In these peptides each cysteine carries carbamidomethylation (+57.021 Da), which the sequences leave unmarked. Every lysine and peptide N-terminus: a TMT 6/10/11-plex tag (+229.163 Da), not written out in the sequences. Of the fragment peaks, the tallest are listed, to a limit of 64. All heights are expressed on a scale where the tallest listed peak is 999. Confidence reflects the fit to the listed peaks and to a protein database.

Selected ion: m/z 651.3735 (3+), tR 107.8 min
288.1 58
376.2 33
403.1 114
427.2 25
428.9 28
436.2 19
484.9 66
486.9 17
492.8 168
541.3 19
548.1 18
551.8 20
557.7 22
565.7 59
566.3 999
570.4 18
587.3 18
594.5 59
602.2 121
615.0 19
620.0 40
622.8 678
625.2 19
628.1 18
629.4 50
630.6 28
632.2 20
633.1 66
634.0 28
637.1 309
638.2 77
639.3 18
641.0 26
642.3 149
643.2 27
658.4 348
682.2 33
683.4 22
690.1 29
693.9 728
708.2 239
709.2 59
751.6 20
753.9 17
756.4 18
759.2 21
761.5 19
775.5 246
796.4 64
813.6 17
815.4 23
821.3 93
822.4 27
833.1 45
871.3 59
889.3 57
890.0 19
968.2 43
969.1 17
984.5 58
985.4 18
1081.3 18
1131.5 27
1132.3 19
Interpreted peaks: 288.1 = y2 | 403.1 = y3 | 637.1 = y5 | 708.2 = y6 | 821.3 = y7 | 484.9 = y8++ | 871.3 = b6 | 984.5 = b7 | 492.8 = b7++ | 1131.5 = b8 | 622.8 = b9++ | 658.4 = b10++ | 693.9 = b11++ | 775.5 = b12++ | 833.1 = b13++ | 566.3 = y4 or b8++ | 638.2 = y5 isotope | 709.2 = y6 isotope | 822.4 = y7 isotope | 985.4 = b7 isotope
Match: LLNDSVLFLAAYDLR
Reliability: 99%
Molecular formula: C88[13C]4H147N20[15N]O25
Calculated monoisotopic mass: 1951.0982 Da
Explained intensity: 75%
Bonds covered: 8 of 14
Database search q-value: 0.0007
Source protein: Tubulin-specific chaperone C (Tbcc, Q8VCN9)
Precursor neutral mass: 1951.099 Da
Order not shown by the fragments: L1-V6, L14-R15

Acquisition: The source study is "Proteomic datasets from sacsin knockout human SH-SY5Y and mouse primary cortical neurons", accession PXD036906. Sample from Mus musculus. Proteins were proteolysed with trypsin. Peptide fragmentation: CID. MS2 resolution: low (0.5 m/z tolerance).